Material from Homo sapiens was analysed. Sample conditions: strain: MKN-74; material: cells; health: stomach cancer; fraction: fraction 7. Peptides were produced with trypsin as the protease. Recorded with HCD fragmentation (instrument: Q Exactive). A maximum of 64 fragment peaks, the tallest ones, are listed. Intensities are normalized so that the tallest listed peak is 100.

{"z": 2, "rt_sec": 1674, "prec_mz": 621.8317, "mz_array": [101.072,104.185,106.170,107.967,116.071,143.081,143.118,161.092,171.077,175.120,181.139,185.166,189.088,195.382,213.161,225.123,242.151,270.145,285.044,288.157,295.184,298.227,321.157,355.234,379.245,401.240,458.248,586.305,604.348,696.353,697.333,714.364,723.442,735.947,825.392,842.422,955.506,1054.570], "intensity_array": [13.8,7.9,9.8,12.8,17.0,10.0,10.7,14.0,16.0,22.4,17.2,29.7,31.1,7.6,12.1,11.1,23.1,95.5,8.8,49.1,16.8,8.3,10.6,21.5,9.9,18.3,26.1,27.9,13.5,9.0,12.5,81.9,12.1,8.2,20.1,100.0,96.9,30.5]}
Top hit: STVLQQQYNR(+6)
P(correct): 99%
Modifications: a heavy SILAC label on R10; Theoretical neutral mass: 1241.6460 Da; Error: +2.3 ppm; Source protein: Talin-1 (TLN1, Q9Y490); Taxon: Homo sapiens
Peak annotations: y6 842.422, y7 955.506, b3-H2O 270.145, y5 714.364, b3 288.157, b2 189.088, y8 1054.570, internal-VL-CO 185.166, y4 586.305, y3 458.248, internal-LQ 242.151, y6-NH3 825.392, b4 401.240, y1 181.139, y2 295.184, b2-H2O 171.077, a2 161.092, immonium Q 101.072, y5-NH3 697.333, internal-VL 213.161